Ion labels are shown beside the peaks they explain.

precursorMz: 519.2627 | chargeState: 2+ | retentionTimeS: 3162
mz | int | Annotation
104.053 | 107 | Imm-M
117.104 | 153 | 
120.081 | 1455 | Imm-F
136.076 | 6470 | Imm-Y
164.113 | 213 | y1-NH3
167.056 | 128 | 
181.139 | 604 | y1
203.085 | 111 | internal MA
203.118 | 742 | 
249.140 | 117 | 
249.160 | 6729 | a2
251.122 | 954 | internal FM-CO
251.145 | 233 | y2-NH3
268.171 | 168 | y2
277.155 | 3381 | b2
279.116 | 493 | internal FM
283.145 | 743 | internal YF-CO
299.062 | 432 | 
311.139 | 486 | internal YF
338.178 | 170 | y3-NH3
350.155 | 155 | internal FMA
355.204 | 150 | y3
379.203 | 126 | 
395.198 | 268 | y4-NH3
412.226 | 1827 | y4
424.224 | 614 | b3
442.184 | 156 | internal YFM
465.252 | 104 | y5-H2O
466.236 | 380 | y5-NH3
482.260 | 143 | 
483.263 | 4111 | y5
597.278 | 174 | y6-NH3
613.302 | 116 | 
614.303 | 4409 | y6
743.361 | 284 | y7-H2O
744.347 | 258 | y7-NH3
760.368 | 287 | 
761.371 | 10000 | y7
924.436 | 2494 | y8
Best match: IYFMAGSSR(+6.02) - secure, 99%
Modified residues: a heavy SILAC label on R9
Elemental formula: C40[13C]6H70N12O13S
Mass error: +0.1 ppm
Matched intensity: 96%
Bond coverage: 8 of 8
Source protein: Endoplasmin (HSP90B1, P14625)
Position in protein: 538-546
Organism: Homo sapiens
Residues the ladder does not order: none

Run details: The specimen is from Homo sapiens. Sample conditions: strain: SNU-1; material: cells; health: stomach cancer; fraction: fraction 7. Peptides were generated by digestion with trypsin. Mass spectrometer Q Exactive, fragmentation HCD.